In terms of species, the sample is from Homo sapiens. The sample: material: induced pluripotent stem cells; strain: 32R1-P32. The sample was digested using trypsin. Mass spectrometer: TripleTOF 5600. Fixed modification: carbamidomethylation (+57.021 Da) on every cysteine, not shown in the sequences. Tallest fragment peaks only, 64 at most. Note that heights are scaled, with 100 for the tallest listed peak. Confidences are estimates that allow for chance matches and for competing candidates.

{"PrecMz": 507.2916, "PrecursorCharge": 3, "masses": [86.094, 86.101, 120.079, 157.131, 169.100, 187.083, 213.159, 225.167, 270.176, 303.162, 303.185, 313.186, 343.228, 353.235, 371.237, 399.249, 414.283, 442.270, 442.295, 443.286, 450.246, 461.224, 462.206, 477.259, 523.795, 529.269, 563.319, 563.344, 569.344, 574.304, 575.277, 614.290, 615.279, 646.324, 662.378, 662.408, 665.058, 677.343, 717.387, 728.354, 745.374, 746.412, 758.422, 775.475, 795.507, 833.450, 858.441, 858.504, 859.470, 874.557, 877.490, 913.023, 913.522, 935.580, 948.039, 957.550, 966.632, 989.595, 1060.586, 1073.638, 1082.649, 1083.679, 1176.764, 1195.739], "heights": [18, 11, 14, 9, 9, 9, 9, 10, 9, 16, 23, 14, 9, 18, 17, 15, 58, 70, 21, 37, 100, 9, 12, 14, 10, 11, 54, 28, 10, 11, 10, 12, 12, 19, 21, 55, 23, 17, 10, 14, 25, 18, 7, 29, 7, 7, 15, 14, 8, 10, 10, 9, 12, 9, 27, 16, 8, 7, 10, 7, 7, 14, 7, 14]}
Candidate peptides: {"ALQFADVIVLFGAR": "99%"}
Modifications: none
Calculated mass: 1518.8558 Da
Error: -1.9 ppm
Explained intensity: 34%
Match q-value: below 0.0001
Protein match: 2-hydroxyacyl-CoA lyase 1 (HACL1, Q9UJ83)
Location: 269-282
Protein's organism: Homo sapiens
Measured neutral mass: 1518.853 Da
What each peak is: L/I immonium at 86.094, F immonium at 120.079, a2 at 157.131, b3 at 313.186, y4 at 450.246, y5 at 563.319, b6 at 646.324, y6 at 662.408, b7-NH3 at 728.354, b7 at 745.374, y7 at 775.475, y8 at 874.557, b9 at 957.550, y9 at 989.595